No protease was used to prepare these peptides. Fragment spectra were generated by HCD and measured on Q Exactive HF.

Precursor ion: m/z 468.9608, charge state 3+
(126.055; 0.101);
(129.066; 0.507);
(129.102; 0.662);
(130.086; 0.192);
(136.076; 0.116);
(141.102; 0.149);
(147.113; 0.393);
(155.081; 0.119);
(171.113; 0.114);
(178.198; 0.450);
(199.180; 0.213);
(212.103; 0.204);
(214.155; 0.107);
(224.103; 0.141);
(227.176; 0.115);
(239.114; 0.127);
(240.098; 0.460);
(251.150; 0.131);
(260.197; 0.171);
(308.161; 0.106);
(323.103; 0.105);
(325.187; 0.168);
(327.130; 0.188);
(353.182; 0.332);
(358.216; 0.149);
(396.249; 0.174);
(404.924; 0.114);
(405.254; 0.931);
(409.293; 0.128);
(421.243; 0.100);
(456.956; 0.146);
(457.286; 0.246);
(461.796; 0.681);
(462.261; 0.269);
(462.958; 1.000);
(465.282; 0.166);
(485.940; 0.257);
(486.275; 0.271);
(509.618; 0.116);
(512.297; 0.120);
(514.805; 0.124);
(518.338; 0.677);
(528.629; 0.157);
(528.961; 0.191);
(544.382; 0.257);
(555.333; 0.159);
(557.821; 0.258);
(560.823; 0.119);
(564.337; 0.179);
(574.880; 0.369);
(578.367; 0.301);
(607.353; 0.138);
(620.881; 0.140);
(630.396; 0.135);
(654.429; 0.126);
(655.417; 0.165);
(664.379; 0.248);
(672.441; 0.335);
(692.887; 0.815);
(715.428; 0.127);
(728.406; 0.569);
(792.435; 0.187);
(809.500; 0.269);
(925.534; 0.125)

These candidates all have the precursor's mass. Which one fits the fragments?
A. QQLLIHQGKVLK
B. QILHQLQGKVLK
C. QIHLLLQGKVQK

Option A, QQLLIHQGKVLK.

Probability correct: 0.99
What each peak is: y1-H2O = 129.102; y1-NH3 = 130.086; y1 = 147.113; internal LL-CO = 199.180; internal LL = 227.176; b2-H2O = 239.114; b2-NH3 = 240.098; internal IH = 251.150; y2 = 260.197; b3-NH3 = 353.182; b6-H2O^2 = 358.216; y7^2 = 405.254; y8^2 = 461.796; precursor-H2O^3 = 462.958; b4-H2O = 465.282; b9-H2O^2 = 514.805; y9^2 = 518.338; y5 = 544.382; b10-H2O^2 = 564.337; y10^2 = 574.880; b5-H2O = 578.367; b11-H2O^2 = 620.881; y11-NH3^2 = 630.396; y6-NH3 = 655.417; y6 = 672.441; b6-H2O = 715.428; y7 = 809.500